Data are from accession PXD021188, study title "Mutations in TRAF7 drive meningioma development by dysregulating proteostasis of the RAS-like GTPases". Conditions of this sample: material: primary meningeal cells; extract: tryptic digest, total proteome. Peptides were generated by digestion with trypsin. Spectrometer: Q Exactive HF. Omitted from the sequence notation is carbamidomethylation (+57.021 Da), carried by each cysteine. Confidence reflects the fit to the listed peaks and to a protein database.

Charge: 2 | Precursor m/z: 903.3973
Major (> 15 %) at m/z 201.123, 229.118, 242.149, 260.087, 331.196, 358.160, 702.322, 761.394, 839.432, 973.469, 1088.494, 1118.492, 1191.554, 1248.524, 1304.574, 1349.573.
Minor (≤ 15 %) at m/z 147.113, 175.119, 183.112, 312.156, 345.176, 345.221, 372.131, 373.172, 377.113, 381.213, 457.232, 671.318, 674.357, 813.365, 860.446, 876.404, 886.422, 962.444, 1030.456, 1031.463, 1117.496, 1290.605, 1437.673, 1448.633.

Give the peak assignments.
y1 +R at 175.12, y3 +GL at 345.22, y7 at 674.36, y8 +S at 761.39, y10 +PD at 973.47, y11 +D at 1088.49, y12 +C at 1248.52, y13 +T at 1349.57, y14 +V at 1448.63, b2 +DL at 229.12, b3 +E at 358.16, b4 +V at 457.23, a2 at 201.12, internal DSG at 260.09, internal TCD at 377.11

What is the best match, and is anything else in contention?
  DLEVTCDPDSGGSQGLR (probable, 90%)

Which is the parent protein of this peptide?
182 kDa tankyrase-1-binding protein (TNKS1BP1, Q9C0C2), residues 1319 to 1335.

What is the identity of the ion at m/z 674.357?
The peak at m/z 674.357 is the ion y7, which here means the last 7 residues (GGSQGLR), charge 1+.

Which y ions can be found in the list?
y1, y3, y7, y8, y10, y11, y12, y13 and y14.